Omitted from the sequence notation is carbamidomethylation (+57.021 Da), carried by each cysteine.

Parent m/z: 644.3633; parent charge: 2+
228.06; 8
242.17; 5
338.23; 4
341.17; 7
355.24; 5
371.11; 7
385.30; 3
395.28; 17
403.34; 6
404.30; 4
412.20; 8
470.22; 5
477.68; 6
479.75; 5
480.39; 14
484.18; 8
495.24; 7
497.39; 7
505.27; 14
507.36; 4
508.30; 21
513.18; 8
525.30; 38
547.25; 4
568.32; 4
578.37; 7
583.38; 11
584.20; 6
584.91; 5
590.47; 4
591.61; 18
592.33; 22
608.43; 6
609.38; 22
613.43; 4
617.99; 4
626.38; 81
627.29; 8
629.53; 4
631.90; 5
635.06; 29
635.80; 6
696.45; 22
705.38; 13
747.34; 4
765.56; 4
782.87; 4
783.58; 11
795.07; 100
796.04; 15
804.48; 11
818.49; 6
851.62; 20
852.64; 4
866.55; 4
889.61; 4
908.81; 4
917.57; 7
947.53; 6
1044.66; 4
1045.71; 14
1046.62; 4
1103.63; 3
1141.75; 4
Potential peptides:
- GAVLELISTEQK (very strong, 99%)
PTMs: none
Matched intensity: 19%
Backbone bonds with an ion: 6 of 11
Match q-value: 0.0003
Organism: Bacillus subtilis
Precursor neutral mass: 1286.712 Da
Order not fixed by the main ion series: G1-V3, T9-K12
Marked peaks: 505.27 y4 | 592.33 y5 | 705.38 y6 | 818.49 y7 | 947.53 y8 | 228.06 b3 | 341.17 b4 | 470.22 b5 | 583.38 b6 | 696.45 b7 | 783.58 b8 | 765.56 b8-H2O | 866.55 b9-H2O | 584.20 b6 13C

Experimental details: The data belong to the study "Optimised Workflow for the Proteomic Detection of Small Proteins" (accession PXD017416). The sample was taken from Bacillus subtilis subsp. subtilis str. 168. Recorded for this sample: strain: 168 trp+; material: cells; extract: trypsin digest; method: LTQ Orbitrap Elite, CID. Enzyme: trypsin. Note that fragmentation was by CID. Fragment masses are of low resolution, good to about 0.5 m/z.